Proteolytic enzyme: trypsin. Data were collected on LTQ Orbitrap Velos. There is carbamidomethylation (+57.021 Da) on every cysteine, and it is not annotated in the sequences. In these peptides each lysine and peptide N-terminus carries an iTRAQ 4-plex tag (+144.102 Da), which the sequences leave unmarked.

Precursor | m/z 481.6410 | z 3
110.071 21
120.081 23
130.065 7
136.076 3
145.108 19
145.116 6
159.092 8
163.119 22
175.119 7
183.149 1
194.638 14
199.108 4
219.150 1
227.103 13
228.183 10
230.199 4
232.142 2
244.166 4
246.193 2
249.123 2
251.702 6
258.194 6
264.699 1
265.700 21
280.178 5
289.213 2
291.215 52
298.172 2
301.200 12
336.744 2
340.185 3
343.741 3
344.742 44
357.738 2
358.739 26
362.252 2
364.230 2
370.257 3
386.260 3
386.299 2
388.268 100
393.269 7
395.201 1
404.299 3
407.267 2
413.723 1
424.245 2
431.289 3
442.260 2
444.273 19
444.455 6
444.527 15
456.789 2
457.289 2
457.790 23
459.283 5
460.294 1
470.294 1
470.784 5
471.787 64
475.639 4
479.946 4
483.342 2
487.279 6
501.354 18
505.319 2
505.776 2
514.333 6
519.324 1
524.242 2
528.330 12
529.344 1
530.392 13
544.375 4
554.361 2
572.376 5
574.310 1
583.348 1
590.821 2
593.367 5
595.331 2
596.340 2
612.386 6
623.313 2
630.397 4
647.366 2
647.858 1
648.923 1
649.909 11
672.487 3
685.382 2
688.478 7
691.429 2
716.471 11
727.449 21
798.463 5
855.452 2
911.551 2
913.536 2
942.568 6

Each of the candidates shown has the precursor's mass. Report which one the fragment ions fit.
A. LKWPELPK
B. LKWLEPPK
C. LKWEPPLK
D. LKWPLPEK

LKWPELPK, option A. Number of matched b and y ions: 18 for A, 13 for B, 14 for C and 12 for D.

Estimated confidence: confident
Ions assigned:
mz,ion
291.215,y1
388.268,y2
194.638,y2^2
501.354,y3
630.397,y4
727.449,y5
364.230,y5^2
913.536,y6
593.367,y7^2
258.194,b1
530.392,b2
265.700,b2^2
716.471,b3
358.739,b3^2
407.267,b4^2
942.568,b5
471.787,b5^2
528.330,b6^2
370.257,y2-H2O
483.342,y3-H2O
612.386,y4-H2O
519.324,b6-H2O^2
230.199,a1
688.478,a3
475.639,parent-H2O^3
199.108,int PE-CO
227.103,int PE
340.185,int PEL
431.289,int KW-CO
459.283,int KW
685.382,int KWPE
159.092,imm W
145.108,cleaved tag
460.294,int KW isotope